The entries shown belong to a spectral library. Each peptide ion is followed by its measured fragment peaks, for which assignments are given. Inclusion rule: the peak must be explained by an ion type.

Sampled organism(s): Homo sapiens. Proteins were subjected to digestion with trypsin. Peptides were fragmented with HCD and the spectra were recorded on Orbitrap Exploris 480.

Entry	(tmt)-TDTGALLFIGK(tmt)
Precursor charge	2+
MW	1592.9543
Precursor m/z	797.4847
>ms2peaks
120.081 , 41 "imm F"
230.170 , 100 "tag ion"
376.276 , 38 "y1"
433.297 , 27 "y2"
446.246 , 28 "b2"
546.380 , 17 "y3"
604.316 , 8 "b4"
675.353 , 22 "b5"
693.449 , 16 "y4"
788.441 , 26 "b6"
901.522 , 17 "b7"
//
Conf.: high, 99%

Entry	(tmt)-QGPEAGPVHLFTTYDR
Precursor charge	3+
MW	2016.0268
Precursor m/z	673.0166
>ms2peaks
110.071 , 100 "imm H"
120.081 , 6 "imm F"
136.076 , 7 "imm Y"
155.082 , 4 "internal-GP"
158.092 , 4 "y1-17"
175.119 , 28 "y1"
223.156 , 10 "internal-HL-28"
230.170 , 37 "tag ion"
251.150 , 8 "internal-HL"
284.122 , 3 "internal-GPE"
358.226 , 6 "b1"
415.247 , 12 "b2"
554.258 , 4 "y4"
641.340 , 20 "b4"
655.302 , 7 "y5"
712.383 , 9 "b5"
769.405 , 35 "b6"
802.370 , 20 "y6"
866.461 , 4 "b7"
915.454 , 15 "y7"
937.530 , 12 "a8"
938.531 , 13 "a8 isotope"
965.526 , 13 "b8"
1052.521 , 6 "y8"
//
Conf.: high, 99%